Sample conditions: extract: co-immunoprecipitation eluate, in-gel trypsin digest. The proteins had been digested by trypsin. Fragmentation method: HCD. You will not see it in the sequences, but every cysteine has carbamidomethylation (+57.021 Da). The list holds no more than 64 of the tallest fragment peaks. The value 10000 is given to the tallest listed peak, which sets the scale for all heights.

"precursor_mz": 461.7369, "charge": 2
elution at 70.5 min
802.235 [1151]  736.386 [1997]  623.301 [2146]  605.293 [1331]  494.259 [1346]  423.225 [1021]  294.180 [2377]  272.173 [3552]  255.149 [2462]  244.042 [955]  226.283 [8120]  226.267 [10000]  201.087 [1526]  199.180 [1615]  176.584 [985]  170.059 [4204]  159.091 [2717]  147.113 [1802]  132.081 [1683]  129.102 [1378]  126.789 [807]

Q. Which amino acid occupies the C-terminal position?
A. That is lysine (K).

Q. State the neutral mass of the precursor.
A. It is 921.459 Da, since (m/z − 1.00728) × 2 gives that value.

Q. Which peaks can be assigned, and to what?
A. y1 = 147.113, y2 = 294.180, y3 = 423.225, y4 = 494.259, y5 = 623.301, y6 = 736.386, y1-18 = 129.102, y5-18 = 605.293, a2 = 272.173, imm. W = 159.091

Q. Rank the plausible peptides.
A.
1. WLEAEFK | very strong

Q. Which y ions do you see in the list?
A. y1, y2, y3, y4, y5 and y6.

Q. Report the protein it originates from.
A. Starch synthase catalytic domain-containing protein (CHLRE_04g215150v5, A0A2K3DTR9, Chlamydomonas reinhardtii), residues 445 to 451.